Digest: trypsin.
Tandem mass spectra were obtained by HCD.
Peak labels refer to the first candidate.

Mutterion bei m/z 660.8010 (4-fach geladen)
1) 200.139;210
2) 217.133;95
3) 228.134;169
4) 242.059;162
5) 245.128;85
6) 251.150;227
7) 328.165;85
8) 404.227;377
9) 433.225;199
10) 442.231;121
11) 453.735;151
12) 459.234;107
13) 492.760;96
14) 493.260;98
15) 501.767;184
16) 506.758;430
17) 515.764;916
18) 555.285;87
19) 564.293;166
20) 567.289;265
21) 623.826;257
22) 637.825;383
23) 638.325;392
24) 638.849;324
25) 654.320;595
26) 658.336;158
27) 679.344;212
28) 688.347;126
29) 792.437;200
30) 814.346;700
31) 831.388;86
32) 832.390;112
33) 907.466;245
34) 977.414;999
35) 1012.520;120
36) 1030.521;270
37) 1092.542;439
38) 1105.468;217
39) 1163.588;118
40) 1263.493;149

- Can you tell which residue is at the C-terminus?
  R, arginine.

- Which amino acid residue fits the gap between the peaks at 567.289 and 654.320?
  gap=87.031; residue=serine (S); residue mass=87.032

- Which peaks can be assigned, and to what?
  - y4+, 404.23
- y5+ +Y, 567.29
- y6+ +S, 654.32
- y7+ +C(cam), 814.35
- y8+ +Y, 977.41
- y9+ +Q, 1105.47
- b2+ +HL, 251.15
- b8++, 442.23
- b9+ +F, 1030.52
- b9++, 515.76
- b10++ +P, 564.29
- b11++ +F, 637.83
- b12++ +T, 688.35
- b12+++, 459.23
- b14++ +C(cam)Q, 832.39
- b8-H2O++, 433.23
- b9-H2O+, 1012.52
- b9-H2O++, 506.76
- b10-H2O++, 555.29
- b12-H2O++, 679.34
- internal-FP-CO, 217.13
- internal-FP, 245.13
- b11++ M+1, 638.33

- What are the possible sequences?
  1) HLHIHSGTFPFTC(cam)QYC(cam)SYGATR (confidence 99%)

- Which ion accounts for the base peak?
  For m/z 977.414, the assignment is y8+: the last 8 residues (YCSYGATR), charge 1+.